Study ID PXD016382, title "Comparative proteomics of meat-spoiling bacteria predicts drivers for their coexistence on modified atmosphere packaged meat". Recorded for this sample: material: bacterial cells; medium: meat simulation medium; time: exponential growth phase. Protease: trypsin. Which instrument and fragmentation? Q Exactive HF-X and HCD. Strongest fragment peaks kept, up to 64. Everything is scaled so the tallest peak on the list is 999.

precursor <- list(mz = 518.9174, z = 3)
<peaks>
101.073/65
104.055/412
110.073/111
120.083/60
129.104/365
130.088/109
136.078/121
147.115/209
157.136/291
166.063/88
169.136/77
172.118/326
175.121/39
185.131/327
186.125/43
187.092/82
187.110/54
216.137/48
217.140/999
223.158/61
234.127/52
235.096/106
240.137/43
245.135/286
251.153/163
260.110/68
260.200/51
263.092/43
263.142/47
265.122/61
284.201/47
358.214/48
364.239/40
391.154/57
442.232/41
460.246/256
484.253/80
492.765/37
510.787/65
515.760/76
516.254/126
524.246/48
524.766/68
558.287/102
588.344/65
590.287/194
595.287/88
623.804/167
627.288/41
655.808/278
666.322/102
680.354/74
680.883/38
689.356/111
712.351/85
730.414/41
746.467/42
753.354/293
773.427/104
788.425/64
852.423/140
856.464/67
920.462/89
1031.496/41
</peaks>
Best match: MLMMQM(+15.99)GQKPSEK
Confidence in the match: 0.99
Not ruled out: nothing close
PTMs: oxidation on M6; Elemental formula: C63H111N17O20S4; Theoretical neutral mass: 1553.7074 Da; Precursor mass error: +14.7 ppm; Share of listed intensity explained: 57%; Backbone bonds with an ion: 9 of 12; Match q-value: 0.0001; Order not fixed by the main ion series: G7-Q8, P10-E12
Annotated peaks:
<peaks>
101.073/65 "immonium Q"
104.055/412 "immonium M"
110.073/111 "?"
120.083/60 "?"
129.104/365 "y1-H2O"
130.088/109 "y1-NH3"
136.078/121 "?"
147.115/209 "y1"
157.136/291 "?"
166.063/88 "?"
169.136/77 "?"
172.118/326 "?"
175.121/39 "?"
185.131/327 "?"
186.125/43 "?"
187.092/82 "?"
187.110/54 "?"
216.137/48 "?"
217.140/999 "a2"
223.158/61 "?"
234.127/52 "?"
235.096/106 "internal-MM-CO"
240.137/43 "?"
245.135/286 "b2"
251.153/163 "?"
260.110/68 "internal-MQ"
260.200/51 "?"
263.092/43 "internal-MM"
263.142/47 "?"
265.122/61 "?"
284.201/47 "?"
358.214/48 "?"
364.239/40 "?"
391.154/57 "internal-MMQ"
442.232/41 "y4-H2O"
460.246/256 "y4"
484.253/80 "?"
492.765/37 "y9-CH4SO++"
510.787/65 "?"
515.760/76 "y9-H2O++"
516.254/126 "y9-NH3++"
524.246/48 "?"
524.766/68 "y9++"
558.287/102 "y10-CH4SO++"
588.344/65 "y5"
590.287/194 "y10++"
595.287/88 "?"
623.804/167 "y11-CH4SO++"
627.288/41 "?"
655.808/278 "y11++"
666.322/102 "?"
680.354/74 "y12-CH4SO++"
680.883/38 "?"
689.356/111 "?"
712.351/85 "y12++"
730.414/41 "?"
746.467/42 "?"
753.354/293 "?"
773.427/104 "y7"
788.425/64 "?"
852.423/140 "?"
856.464/67 "y8-CH4SO"
920.462/89 "y8"
1031.496/41 "y9-NH3"
</peaks>
Probable co-eluting peptide: ALVSAAEM(+15.99)TK (2+), giving b2 185.131, b3 284.201, y4 524.246, y5 595.287, y6 666.322, y7 753.354, y8 852.423